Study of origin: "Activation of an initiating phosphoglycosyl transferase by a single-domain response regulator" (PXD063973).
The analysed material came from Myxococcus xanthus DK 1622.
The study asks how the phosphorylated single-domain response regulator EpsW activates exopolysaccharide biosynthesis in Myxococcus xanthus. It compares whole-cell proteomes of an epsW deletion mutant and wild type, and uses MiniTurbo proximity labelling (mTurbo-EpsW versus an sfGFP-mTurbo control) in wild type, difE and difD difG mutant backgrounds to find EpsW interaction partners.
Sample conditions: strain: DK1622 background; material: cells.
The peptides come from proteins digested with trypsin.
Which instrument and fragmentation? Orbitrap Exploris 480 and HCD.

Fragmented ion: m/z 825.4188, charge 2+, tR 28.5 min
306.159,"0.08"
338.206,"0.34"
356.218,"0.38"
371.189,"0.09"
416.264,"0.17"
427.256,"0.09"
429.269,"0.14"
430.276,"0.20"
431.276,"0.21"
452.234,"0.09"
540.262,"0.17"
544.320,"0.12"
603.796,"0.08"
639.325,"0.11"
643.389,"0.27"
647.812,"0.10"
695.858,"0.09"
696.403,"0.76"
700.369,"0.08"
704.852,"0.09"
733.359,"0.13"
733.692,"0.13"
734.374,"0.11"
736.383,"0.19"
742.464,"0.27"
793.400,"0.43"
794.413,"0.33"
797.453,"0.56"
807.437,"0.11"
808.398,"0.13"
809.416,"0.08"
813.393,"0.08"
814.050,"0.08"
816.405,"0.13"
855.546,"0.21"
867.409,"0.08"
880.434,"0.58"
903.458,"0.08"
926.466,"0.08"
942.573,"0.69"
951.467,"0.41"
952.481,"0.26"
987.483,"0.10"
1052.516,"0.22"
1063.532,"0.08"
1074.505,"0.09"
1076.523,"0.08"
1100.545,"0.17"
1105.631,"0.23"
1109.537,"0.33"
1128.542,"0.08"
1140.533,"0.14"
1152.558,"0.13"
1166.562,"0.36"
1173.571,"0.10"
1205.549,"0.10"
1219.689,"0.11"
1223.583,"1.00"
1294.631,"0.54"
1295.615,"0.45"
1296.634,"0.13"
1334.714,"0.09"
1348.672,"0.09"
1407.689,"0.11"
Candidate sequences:
  ELLAGGGTASGPVSFMR (prob. 99%)
Calculated mass: 1648.8243 Da | Precursor mass error: -0.8 ppm | Bond coverage: 13 of 16 | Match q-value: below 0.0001 | From protein: Vitamin B12-dependent ribonucleotide reductase (MXAN_2925, Q1D887) | Location: 206-222 | Observed mass: 1648.823 Da | Residues the ladder does not order: E1-L2, S14-F15, M16-R17
Peak annotations: 306.159 is y2+; 338.206 is b3-H2O+; 356.218 is b3+; 427.256 is b4+; 540.262 is y4+; 639.325 is y5+; 647.812 is y14++; 736.383 is y6+; 793.400 is y7+; 816.405 is p-H2O++; 880.434 is y8+; 951.467 is y9+; 1052.516 is y10+; 1109.537 is y11+; 1166.562 is y12+; 1223.583 is y13+; 1294.631 is y14+; 1407.689 is y15+
Another precursor seems to contribute: MGEDNYSLVVQGLAR/2 at m/z 826.41, with 416.264 is y4+; 544.320 is y5+; 643.389 is y6+; 855.546 is y8+; 942.573 is y9+; 1105.631 is y10+